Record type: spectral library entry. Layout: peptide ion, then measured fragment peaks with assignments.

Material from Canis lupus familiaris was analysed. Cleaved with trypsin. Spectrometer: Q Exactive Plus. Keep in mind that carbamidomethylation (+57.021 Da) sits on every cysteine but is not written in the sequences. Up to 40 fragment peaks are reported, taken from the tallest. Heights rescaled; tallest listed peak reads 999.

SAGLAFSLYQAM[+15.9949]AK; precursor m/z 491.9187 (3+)
- 136.076 999 <imm(Y)>
- 120.081 604 <imm(F)>
- 131.082 451 <a2>
- 436.222 250 <y4>
- 663.346 232 <y6-CH4SO>
- 159.076 226 <b2>
- 372.224 207 <a5>
- 727.346 190 <y6>
- 564.283 185 <y5>
- 301.186 167 <a4>
- 216.098 157 <b3>
- 365.184 142 <y3>
- 143.118 142 <internal GL-CO>
- 483.253 141
- 129.102 141 <y1-H2O>
- 171.113 140 <internal GL>
- 147.113 130 <y1>
- 175.119 122
- 242.151 106 <internal AGL>
- 400.218 104 <b5>
- 218.151 101 <y2>
- 398.203 100
- 500.284 99 <y5-CH4SO>
- 191.118 92
- 363.165 89 <internal YQA>
- 181.097 83
- 311.171 83 <b4-H2O>
- 292.128 82 <internal YQ>
- 173.129 80
- 364.177 65 <y6++>
- 863.456 65
- 237.123 64
- 330.111 62
- 372.180 61
- 329.182 60 <b4>
- 197.129 59
- 469.239 58
- 249.159 56
- 914.459 56
- 219.080 55 <internal AM[+15.9949]>
Confidence in the match: 99%

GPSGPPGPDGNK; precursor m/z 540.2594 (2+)
- 127.087 999 <a2>
- 155.081 665 <b2>
- 684.330 477 <y7>
- 781.384 460 <y8>
- 224.103 304 <b3-H2O>
- 925.440 228 <y10>
- 242.113 220 <b3>
- 587.278 218 <y6>
- 838.406 212 <y9>
- 281.124 198 <b4-H2O>
- 391.195 196 <y8++>
- 129.102 193 <y1-H2O>
- 318.177 165 <y3>
- 530.257 158 <y5>
- 464.214 130 <internal PPGPD>
- 299.134 125 <b4>
- 197.092 124
- 84.081 100 <imm(K-NH3)>
- 367.161 96 <internal PGPD>
- 378.177 86 <b5-H2O>
- 147.113 81 <y1>
- 342.671 78 <y7++>
- 167.082 68 <internal PS-H2O>
- 653.288 68
- 556.233 59
- 253.130 58
- 145.061 55 <internal SG>
- 666.314 53 <y7-H2O>
- 185.092 49 <internal PS>
- 139.087 47
- 173.056 42 <internal DG>
- 254.113 41
- 433.203 39 <y4>
- 194.092 37
- 252.134 33 <internal GPP>
- 212.103 32
- 511.754 30 <y11++>
- 396.189 30 <b5>
- 196.108 29
- 271.140 27 <a4>
Confidence in the match: 99%

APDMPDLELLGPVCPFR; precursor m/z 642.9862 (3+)
- 832.414 999 <y7>
- 775.392 885 <y6>
- 579.272 425 <y4>
- 419.240 341 <y3>
- 869.368 326 <b8>
- 678.338 257 <y5>
- 169.134 256 <internal PV-CO>
- 945.499 227 <y8>
- 213.087 221 <internal PD>
- 155.082 220 <internal GP>
- 175.119 190 <y1>
- 455.215 176 <internal PDLE>
- 197.129 154 <internal PV>
- 627.243 112 <b6>
- 284.124 110 <b3>
- 982.458 110 <b9>
- 173.129 102
- 326.172 98 <internal PDL>
- 344.129 91 <internal PDM>
- 740.331 86 <b7>
- 201.123 80
- 832.411 79
- 243.133 79 <internal LE>
- 556.206 75 <internal PDMPD>
- 415.165 73 <b4>
- 568.297 71 <internal PDLEL>
- 357.159 69 <internal PVC>
- 254.149 66 <internal GPV>
- 597.404 62
- 526.250 62
- 207.112 61
- 798.334 58
- 1013.595 58
- 639.336 55
- 133.043 54 <imm(C(cam))>
- 217.133 54 <internal PF-CO>
- 245.129 54 <internal PF>
- 841.373 52 <a8>
- 954.459 50 <a9>
- 215.138 50 <internal LE-CO>
Confidence in the match: 99%

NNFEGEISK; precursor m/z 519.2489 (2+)
- 299.062 999
- 167.056 369
- 234.145 283 <y2>
- 120.081 248 <imm(F)>
- 87.056 247 <a1>
- 86.097 233 <imm(L/I)>
- 344.977 232
- 129.102 214 <y1-H2O>
- 533.293 210 <y5>
- 88.040 186
- 184.072 185
- 147.113 184 <y1>
- 229.093 172 <b2>
- 84.081 166 <imm(K-NH3)>
- 72.081 155
- 359.029 141
- 415.037 129
- 662.336 119 <y6>
- 347.229 107 <y3>
- 239.095 106
- 91.058 102
- 175.119 96
- 342.108 90
- 143.118 83
- 314.113 80
- 809.403 80 <y7>
- 102.055 78 <imm(E)>
- 110.072 77
- 602.314 63
- 272.103 59
- 316.114 59 <internal EGE>
- 359.134 55 <b3-NH3>
- 119.082 51
- 171.113 51
- 409.165 51
- 277.118 51
- 223.064 50
- 187.072 48
- 318.157 45
- 225.042 44
Confidence in the match: 99%